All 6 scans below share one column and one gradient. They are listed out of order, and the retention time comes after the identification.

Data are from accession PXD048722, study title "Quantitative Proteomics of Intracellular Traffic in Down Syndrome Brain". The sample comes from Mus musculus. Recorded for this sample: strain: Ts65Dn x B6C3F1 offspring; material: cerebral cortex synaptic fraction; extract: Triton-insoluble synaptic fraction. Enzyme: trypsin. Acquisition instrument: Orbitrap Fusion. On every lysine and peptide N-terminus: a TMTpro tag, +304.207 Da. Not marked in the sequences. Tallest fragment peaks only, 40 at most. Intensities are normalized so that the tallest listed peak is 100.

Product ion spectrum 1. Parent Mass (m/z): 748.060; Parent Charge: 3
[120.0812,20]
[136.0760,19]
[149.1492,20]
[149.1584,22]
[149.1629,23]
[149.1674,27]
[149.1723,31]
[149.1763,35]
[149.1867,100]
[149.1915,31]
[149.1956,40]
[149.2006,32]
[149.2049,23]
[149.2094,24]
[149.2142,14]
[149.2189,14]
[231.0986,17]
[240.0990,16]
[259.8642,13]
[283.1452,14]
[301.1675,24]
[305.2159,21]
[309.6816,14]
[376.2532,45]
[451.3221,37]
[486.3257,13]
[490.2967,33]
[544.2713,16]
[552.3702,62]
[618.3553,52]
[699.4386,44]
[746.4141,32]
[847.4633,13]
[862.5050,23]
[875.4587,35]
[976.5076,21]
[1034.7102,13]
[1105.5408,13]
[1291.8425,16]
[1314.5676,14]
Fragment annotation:
120.0812 imm(F)
136.0760 imm(Y)
231.0986 ET internal
305.2159 whole tag
376.2532 b1
451.3221 y1
490.2967 b2
552.3702 y2
618.3553 b3
699.4386 y3
746.4141 b4
847.4633 a5
862.5050 y4
875.4587 b5
976.5076 b6
1105.5408 b7
Peptide: ANQQETEQFYFTK, confident, 99%
Elution time: 128.0 minutes

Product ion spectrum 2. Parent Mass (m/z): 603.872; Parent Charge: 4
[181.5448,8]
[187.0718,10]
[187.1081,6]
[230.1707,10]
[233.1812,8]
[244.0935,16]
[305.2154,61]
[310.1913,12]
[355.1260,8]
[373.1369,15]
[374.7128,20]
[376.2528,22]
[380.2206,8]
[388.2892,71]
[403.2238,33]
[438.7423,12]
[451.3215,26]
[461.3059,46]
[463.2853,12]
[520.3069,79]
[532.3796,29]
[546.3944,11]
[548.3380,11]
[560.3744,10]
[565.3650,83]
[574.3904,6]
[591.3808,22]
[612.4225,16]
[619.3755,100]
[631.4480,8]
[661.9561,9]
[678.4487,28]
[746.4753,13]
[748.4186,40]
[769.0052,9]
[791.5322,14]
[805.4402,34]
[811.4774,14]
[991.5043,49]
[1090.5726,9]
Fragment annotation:
187.0718 EG internal
244.0935 GAD internal
305.2154 whole tag
373.1369 EGAD internal
376.2528 b1
451.3215 y1
463.2853 b2
520.3069 b3
532.3796 VK internal
546.3944 KL internal
548.3380 y2-NH3
565.3650 y2
591.3808 a4
612.4225 y5 2+
619.3755 b4
631.4480 VVK internal
661.9561 y6 2+
678.4487 y3
746.4753 DVVK internal
748.4186 b5
769.0052 y8 2+
791.5322 y4
805.4402 b6
811.4774 b11 2+
991.5043 b8
1090.5726 b9
Peptide: ASGVEGADVVKLLNK, confident, 99%
Elution time: 154.2 minutes

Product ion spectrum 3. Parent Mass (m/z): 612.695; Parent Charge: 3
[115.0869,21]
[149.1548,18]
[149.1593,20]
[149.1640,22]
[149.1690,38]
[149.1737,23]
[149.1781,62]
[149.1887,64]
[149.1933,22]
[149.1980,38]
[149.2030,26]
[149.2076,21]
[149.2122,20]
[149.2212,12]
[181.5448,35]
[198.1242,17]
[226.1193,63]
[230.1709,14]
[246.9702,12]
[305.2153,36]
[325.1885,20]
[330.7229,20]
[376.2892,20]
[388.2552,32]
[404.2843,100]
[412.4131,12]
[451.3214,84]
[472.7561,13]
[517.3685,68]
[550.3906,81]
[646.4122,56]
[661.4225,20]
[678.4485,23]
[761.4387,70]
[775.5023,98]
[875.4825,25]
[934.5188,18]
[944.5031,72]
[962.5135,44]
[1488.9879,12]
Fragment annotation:
198.1242 PQ-CO internal
226.1193 PQ internal
305.2153 whole tag
325.1885 VPQ internal
376.2892 a1
388.2552 y4 2+
404.2843 b1
451.3214 y1
517.3685 b2
550.3906 y2
646.4122 b3
661.4225 y3-NH3
678.4485 y3
761.4387 b4
775.5023 y4
875.4825 b5
934.5188 a6
944.5031 b6-H2O
962.5135 b6
Peptide: VLEDNSVPQVK, confident, 99%
Elution time: 121.2 minutes

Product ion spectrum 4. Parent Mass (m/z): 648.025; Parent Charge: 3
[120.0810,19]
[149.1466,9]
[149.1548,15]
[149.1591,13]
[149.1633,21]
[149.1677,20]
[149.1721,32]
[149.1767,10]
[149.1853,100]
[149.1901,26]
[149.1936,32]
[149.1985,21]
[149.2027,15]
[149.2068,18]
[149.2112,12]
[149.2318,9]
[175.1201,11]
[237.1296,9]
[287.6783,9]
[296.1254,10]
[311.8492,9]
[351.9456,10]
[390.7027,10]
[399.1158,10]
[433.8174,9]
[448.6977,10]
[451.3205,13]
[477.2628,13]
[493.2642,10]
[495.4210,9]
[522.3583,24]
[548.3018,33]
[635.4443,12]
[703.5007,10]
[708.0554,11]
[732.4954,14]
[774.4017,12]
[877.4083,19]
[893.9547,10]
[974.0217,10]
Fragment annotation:
120.0810 imm(F)
451.3205 y1
477.2628 b2
522.3583 y2
548.3018 b3
635.4443 y3
732.4954 y4
774.4017 b5
877.4083 b6
Peptide: GDAPECFVSPLAK, confident, 99%
Elution time: 162.8 minutes

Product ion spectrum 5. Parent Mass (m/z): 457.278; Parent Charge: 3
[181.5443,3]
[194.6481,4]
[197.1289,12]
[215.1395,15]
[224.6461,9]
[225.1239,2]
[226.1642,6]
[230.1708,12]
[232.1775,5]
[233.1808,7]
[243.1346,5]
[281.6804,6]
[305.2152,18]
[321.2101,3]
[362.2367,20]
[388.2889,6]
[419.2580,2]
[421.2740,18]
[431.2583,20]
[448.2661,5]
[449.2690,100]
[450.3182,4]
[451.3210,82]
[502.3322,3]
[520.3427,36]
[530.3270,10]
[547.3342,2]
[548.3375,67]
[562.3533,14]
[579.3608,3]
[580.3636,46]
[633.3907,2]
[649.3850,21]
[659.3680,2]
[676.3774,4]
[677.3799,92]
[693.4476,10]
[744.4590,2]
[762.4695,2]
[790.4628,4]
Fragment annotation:
215.1395 EL-CO internal
225.1239 EL-H2O internal
226.1642 y1 2+
243.1346 EL internal
281.6804 y2-H2O 2+
305.2152 whole tag
362.2367 b1
421.2740 a2
431.2583 b2-H2O
449.2690 b2
451.3210 y1
520.3427 a3
530.3270 b3-H2O
548.3375 b3
562.3533 y2-H2O
580.3636 y2
649.3850 a4
659.3680 b4-H2O
677.3799 b4
693.4476 y3
762.4695 a5
790.4628 b5
Peptide: GSVELEK, confident, 99%
Elution time: 87.3 minutes

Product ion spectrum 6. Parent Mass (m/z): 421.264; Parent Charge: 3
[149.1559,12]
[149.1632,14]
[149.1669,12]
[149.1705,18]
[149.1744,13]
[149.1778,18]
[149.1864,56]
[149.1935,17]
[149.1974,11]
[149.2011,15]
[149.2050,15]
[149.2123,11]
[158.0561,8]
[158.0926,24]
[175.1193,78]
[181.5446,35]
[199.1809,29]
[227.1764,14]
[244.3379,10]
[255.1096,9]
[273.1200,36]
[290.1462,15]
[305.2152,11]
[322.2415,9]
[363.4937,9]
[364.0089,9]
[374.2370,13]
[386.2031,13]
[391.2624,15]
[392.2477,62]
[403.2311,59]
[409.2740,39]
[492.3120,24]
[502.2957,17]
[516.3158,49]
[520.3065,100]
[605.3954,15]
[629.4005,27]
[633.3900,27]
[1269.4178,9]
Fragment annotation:
158.0926 y1-NH3
175.1193 y1
199.1809 LL-CO internal
227.1764 LL internal
273.1200 y2-NH3
290.1462 y2
305.2152 whole tag
386.2031 y3-NH3
392.2477 b1
403.2311 y3
492.3120 a2
502.2957 b2-H2O
516.3158 y4
520.3065 b2
605.3954 a3
629.4005 y5
633.3900 b3
Peptide: SQLLILDR, fairly confident, 90%; or SQLLIIDR, doubtful, 10%
The I/L forms fit the peaks equally well.
Elution time: 135.2 minutes